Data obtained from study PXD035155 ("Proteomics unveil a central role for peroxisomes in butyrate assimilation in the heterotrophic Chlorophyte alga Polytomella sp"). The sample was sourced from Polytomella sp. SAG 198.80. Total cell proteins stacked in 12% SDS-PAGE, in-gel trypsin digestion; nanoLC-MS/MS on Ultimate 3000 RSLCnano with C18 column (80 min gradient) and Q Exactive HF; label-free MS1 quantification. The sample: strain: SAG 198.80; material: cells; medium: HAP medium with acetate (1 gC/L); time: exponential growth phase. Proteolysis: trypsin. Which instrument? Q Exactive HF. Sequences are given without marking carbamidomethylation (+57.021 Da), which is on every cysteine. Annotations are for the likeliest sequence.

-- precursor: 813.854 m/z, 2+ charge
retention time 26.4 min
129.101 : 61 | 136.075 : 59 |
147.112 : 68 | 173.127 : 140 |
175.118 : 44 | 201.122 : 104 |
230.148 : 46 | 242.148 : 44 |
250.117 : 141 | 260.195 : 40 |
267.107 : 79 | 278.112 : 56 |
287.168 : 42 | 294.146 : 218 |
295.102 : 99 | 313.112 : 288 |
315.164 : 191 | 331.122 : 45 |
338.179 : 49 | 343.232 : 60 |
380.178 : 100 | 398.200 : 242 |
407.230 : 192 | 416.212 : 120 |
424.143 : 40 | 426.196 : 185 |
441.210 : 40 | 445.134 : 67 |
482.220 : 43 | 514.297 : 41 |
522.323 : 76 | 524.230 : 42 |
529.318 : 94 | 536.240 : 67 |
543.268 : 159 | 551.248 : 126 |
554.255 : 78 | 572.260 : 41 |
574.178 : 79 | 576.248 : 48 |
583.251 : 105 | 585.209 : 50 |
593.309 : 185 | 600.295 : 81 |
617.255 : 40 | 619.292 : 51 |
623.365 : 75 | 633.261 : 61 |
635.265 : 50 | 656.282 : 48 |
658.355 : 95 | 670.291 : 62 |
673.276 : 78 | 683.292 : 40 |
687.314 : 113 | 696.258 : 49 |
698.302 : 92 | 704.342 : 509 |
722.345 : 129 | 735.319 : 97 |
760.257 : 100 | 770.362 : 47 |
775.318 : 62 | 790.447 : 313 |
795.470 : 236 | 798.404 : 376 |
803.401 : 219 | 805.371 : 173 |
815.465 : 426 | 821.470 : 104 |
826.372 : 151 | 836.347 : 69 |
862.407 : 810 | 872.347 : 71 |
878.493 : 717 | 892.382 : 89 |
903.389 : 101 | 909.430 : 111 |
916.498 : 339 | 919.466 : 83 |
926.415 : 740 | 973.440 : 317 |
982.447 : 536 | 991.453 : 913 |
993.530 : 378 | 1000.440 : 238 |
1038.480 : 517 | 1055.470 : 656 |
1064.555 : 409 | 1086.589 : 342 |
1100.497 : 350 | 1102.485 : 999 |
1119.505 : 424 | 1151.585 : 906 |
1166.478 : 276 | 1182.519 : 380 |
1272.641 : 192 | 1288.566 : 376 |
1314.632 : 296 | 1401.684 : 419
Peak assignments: 147.112 y1 | 294.146 y2 | 407.230 y3 | 593.309 y4 | 722.345 y5 | 926.415 y7 | 331.122 b4 | 572.260 b6 | 129.101 y1-H2O | 230.148 y2-CH4SO | 343.232 y3-CH4SO | 658.355 y5-CH4SO | 704.342 y5-H2O | 862.407 y7-CH4SO | 991.453 y8-CH4SO | 1119.505 y9-CH4SO | 1166.478 y9-NH3 | 583.251 y9-H2O^2 | 313.112 b4-H2O | 426.196 b5-H2O | 554.255 b6-H2O | 683.292 b7-H2O
Peptide call: EGSGLQEGM(ox)EWLM(ox)K
Assignment confidence: 0.99
Modified residues: oxidation on M9 and oxidation on M13
Formula: C68H107N17O25S2
Calculated mass: 1625.7065 Da
Matched intensity: 28%
From protein: ADP-ribosylation factor-like protein 3 (PPAR00522_LOCUS6771, A0A7S0YB38)
Protein positions: 161-174
Measured neutral mass: 1625.693 Da
Order not shown by the fragments: E1-G4, L5-Q6, G8-M9